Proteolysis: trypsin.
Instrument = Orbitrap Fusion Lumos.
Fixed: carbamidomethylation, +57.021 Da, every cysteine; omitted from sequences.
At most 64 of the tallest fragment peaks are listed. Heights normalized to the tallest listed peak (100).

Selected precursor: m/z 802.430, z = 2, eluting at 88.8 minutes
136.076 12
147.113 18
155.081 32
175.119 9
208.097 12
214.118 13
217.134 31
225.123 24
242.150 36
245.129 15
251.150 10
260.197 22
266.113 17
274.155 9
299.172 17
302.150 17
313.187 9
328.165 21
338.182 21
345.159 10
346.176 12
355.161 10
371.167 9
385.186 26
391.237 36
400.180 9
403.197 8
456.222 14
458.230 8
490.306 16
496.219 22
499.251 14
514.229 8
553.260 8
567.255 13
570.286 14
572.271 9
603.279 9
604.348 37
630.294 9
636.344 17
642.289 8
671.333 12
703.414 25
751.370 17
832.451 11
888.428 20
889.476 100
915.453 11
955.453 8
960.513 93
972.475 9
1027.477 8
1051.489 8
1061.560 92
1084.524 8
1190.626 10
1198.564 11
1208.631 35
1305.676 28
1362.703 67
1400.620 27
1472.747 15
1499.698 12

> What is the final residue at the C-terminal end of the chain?
That is lysine (K).

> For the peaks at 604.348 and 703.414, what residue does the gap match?
Gap 99.066: valine (V), residue mass 99.068.

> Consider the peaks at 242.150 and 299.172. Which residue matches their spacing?
Peak-to-peak difference 57.022; matches glycine (G), residue mass 57.021.

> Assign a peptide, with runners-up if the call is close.
LQGPFTAGEVNVMLK
ID confidence: very strong, 99%

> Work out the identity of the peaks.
[(147.113, "y1"), (155.081, "internal GP"), (214.118, "internal VN"), (217.134, "internal PF-CO"), (225.123, "b2-NH3"), (242.150, "b2"), (245.129, "internal PF"), (260.197, "y2"), (299.172, "b3"), (302.150, "internal GPF"), (313.187, "internal VNV"), (328.165, "internal PFT-H2O"), (345.159, "internal NVM"), (346.176, "internal PFT"), (391.237, "y3"), (400.180, "internal GEVN"), (403.197, "internal GPFT"), (490.306, "y4"), (603.279, "internal PFTAGE"), (604.348, "y5"), (703.414, "y6"), (832.451, "y7"), (889.476, "y8"), (960.513, "y9"), (1061.560, "y10"), (1190.626, "y11-H2O"), (1208.631, "y11"), (1305.676, "y12"), (1362.703, "y13"), (1472.747, "y14-H2O")]

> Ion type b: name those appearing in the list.
b2 and b3.

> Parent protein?
glycerol-3-phosphate dehydrogenase (NAD(+)) (g.23987, A0A1B6GVS0, Cuerna arida), residues 108 to 122 (not unique: other genes encoding it, 2).

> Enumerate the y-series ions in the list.
y1, y2, y3, y4, y5, y6, y7, y8, y9, y10, y11, y12 and y13.